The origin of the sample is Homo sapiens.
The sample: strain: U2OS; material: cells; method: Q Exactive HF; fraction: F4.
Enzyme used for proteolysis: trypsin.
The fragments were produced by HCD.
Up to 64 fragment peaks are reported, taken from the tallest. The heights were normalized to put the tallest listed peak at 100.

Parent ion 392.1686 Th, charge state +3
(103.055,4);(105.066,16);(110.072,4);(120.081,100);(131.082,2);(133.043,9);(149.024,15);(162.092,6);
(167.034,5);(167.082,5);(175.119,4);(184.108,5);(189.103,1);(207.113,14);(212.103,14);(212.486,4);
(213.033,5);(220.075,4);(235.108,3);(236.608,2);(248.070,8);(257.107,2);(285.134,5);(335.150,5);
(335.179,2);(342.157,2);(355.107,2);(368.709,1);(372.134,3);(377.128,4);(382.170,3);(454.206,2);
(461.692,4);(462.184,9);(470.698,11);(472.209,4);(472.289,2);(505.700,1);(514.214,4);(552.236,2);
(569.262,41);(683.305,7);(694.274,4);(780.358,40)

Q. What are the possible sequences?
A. FSC[Carbamidomethyl]PNPHC[Carbamidomethyl]R
Confidence: 0.99

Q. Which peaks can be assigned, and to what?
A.
110.072,imm. H
120.081,imm. F
133.043,imm. C(cam)
175.119,y(1)
184.108,internal PN-CO
207.113,a(2)
212.103,internal PN
220.075,internal SC[Carbamidomethyl]-CO
235.108,b(2)
236.608,y(3)^2
248.070,internal SC[Carbamidomethyl]
285.134,y(4)^2
335.150,y(2)
342.157,y(5)^2
372.134,internal C[Carbamidomethyl]PN
377.128,b(3)-H2O
382.170,y(6)-NH3^2
462.184,y(7)-NH3^2
470.698,y(7)^2
472.209,y(3)
505.700,y(8)-NH3^2
514.214,y(8)^2
552.236,y(4)-NH3
569.262,y(4)
683.305,y(5)
780.358,y(6)

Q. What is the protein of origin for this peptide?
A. E3 ubiquitin-protein ligase RNF216 (RNF216, Q9NWF9), residues 621 to 629.

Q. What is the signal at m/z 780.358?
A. The peak at m/z 780.358 is y(6): the last 6 residues (PNPHCR), charge 1+.

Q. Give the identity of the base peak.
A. m/z 120.081 is assigned as imm. F, that is, the immonium ion of phenylalanine.